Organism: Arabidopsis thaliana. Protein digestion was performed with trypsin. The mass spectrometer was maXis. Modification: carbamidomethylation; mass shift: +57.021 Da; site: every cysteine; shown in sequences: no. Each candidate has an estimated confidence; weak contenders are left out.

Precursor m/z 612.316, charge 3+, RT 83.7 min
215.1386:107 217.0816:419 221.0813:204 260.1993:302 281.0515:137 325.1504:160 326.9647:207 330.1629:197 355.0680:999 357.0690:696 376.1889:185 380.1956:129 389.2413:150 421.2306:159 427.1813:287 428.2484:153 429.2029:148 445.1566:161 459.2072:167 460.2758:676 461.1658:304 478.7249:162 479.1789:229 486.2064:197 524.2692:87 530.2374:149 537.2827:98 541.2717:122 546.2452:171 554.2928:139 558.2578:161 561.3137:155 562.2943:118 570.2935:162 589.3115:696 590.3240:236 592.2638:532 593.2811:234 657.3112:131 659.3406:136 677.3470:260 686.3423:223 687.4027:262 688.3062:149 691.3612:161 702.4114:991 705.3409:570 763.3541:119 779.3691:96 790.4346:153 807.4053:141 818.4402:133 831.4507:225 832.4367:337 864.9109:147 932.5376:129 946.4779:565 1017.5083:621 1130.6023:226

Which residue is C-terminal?
Lysine, K.

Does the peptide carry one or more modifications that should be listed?
No, none to report.

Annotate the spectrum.
260.1993 is y2+, 389.2413 is y3+, 460.2758 is y4+, 589.3115 is y5+, 702.4114 is y6+, 831.4507 is y7+, 946.4779 is y8+, 1017.5083 is y9+, 1130.6023 is y10+, 376.1889 is b3+, 592.2638 is b5+, 705.3409 is b6+, 818.4402 is b7+, 790.4346 is a7+, 429.2029 is LADE internal, 479.1789 is DFSE internal

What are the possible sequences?
LDFSEILADEIEAELK - secure, 99%

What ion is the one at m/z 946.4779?
m/z 946.4779: y8+, the last 8 residues (DEIEAELK), charge 1+.

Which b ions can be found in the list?
b3, b5, b6 and b7.